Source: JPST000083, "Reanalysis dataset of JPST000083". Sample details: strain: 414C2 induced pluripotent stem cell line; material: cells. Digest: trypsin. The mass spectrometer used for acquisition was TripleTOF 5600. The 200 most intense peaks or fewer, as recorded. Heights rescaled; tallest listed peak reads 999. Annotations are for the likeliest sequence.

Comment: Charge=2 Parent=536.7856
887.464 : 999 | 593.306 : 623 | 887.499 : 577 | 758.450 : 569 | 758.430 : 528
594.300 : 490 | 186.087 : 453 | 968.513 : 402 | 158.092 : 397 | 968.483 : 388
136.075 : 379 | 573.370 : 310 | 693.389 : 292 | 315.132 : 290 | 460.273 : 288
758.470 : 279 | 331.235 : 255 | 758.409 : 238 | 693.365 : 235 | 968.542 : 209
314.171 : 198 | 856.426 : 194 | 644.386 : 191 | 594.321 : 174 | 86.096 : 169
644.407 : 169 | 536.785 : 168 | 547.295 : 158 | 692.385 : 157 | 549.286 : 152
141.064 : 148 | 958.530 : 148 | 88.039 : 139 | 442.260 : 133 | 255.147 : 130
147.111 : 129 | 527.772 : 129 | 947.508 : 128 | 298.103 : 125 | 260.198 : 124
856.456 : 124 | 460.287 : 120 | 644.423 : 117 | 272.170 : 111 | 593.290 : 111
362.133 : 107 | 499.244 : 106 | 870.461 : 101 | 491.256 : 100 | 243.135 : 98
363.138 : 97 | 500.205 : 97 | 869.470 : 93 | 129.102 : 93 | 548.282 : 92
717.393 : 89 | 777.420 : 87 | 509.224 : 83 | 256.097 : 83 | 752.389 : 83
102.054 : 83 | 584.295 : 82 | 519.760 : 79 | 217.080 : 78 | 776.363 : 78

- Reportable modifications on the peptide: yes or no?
  None to report.

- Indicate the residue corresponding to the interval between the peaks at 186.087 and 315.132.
  The two peaks differ by 129.045; this matches glutamate (E), residue mass 129.043.

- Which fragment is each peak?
  y1+: 147.111
y2+: 260.198
y3+: 331.235
y4+: 460.273
y5+: 573.370
y6+: 644.407
y7+: 758.450
y8+: 887.499
y9+: 958.530
b2+: 186.087
b3+: 315.132
b5+: 500.205
y1-H2O+: 129.102
y4-H2O+: 442.260
y8-H2O+: 869.470
y8-NH3+: 870.461
b3-NH3+: 298.103
a2+: 158.092
p-H2O++: 527.772
p++: 536.785
int. AIE: 314.171
imm(L/I): 86.096
imm(E): 102.054

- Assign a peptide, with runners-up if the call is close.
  {"NAENAIEALK": "99%"}

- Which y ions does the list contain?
  y1, y2, y3, y4, y5, y6, y7, y8 and y9.

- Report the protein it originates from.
  Sarcoplasmic/endoplasmic reticulum calcium ATPase 1 (ATP2A1, O14983), residues 111 to 120; the same sequence is also encoded elsewhere (other genes: 1).

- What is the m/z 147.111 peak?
  For m/z 147.111, the assignment is y1+: the last residue (K), charge 1+.

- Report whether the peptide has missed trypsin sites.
  None were missed.